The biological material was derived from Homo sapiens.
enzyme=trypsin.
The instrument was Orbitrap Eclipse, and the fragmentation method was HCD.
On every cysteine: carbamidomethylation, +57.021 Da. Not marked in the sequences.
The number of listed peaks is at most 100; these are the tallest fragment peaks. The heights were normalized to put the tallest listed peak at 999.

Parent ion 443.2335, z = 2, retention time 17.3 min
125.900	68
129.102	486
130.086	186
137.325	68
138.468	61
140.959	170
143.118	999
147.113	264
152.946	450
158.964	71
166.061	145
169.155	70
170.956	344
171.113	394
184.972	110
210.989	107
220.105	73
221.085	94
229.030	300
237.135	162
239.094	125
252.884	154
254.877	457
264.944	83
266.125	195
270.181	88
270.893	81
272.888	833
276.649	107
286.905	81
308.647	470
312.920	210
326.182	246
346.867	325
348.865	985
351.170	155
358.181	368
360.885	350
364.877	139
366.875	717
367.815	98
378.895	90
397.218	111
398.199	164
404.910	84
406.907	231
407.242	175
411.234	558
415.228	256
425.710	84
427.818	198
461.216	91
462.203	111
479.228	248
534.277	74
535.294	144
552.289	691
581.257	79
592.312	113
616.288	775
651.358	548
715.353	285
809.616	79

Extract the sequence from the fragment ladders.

The precursor appears at m/z 443.2335 with charge 2+; its neutral mass is 884.452 Da.

Reading from the C-terminal end, the y series starts at water plus a proton (19.018):
y1 147.113: +128.095 = K
y3 351.170: +204.057 = possibly G + M(+15.99) (order not shown)
y4 479.228: +128.058 = Q
y5 616.288: +137.060 = H
y6 715.353: +99.065 = V
Delta (MH+ - last y): 170.11 = possibly A + V, or G + L/I (order not shown)

We read the b series from the N-terminus, starting from a proton (1.007):
b2 171.113: +170.106 = possibly A + V, or G + L/I (order not shown)
b3 270.181: +99.068 = V
b4 407.242: +137.061 = H
b5 535.294: +128.052 = Q
b6 592.312: +57.018 = G
Going from the last b ion to the whole peptide (MH+ minus water): 275.14 = possibly F + Q, or K + M(+15.99) (order not shown)

Given the precursor mass, the b ion at 592.312 and the y ion at 147.113 break bonds that are 147.04 apart: M(+15.99)

Reading, N- to C-terminus: (170.106 Da)VHQGM(ox)K (unresolved stretches are given as masses).

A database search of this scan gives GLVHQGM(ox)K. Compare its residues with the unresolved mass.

170.106: GL, 170.106 by calculation
The whole peptide comes to 884.454 Da, against 884.452 measured.

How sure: 99%
Labelled peaks: y(1)-H2O = 129.10; y(1)-NH3 = 130.09; a(2) = 143.12; y(1) = 147.11; b(2) = 171.11; b(3) = 270.18; y(5)-CH4SO 2+ = 276.65; y(5) 2+ = 308.65; y(6)-CH4SO 2+ = 326.18; y(3) = 351.17; y(6) 2+ = 358.18; b(4) = 407.24; prec-CH4SO 2+ = 411.23; y(4)-CH4SO = 415.23; y(4)-H2O = 461.22; y(4)-NH3 = 462.20; y(4) = 479.23; b(5) = 535.29; y(5)-CH4SO = 552.29; b(6) = 592.31; y(5) = 616.29; y(6)-CH4SO = 651.36; y(6) = 715.35